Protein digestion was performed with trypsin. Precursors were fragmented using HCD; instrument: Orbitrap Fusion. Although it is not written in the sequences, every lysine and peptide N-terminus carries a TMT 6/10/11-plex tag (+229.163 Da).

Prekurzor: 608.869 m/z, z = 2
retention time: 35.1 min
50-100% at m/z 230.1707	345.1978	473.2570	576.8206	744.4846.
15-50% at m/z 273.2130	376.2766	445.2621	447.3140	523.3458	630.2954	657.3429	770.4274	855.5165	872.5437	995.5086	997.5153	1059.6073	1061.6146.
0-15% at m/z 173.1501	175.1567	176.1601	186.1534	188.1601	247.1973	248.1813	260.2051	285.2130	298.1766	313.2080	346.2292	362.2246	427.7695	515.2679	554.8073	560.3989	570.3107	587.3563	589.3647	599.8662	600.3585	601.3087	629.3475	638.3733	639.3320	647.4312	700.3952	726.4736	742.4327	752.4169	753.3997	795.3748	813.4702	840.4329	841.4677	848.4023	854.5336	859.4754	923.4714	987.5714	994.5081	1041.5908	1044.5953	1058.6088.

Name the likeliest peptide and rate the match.
- DQPSLAK [very strong]

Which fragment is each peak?
whole tag	230.17
internal PSL	298.18
b1+	345.20
y1+	376.28
y6-H2O++	427.77
a2+	445.26
y2+	447.31
b2+	473.26
y3+	560.40
b3+	570.31
prec-H2O++	599.87
prec-NH3++	600.36
a4+	629.35
b4-H2O+	639.33
y4+	647.43
b4+	657.34
y5-H2O+	726.47
a5+	742.43
y5+	744.48
b5-H2O+	752.42
b5-NH3+	753.40
b5+	770.43
a6+	813.47
b6+	841.47
y6-H2O+	854.53
y6-NH3+	855.52
y6+	872.54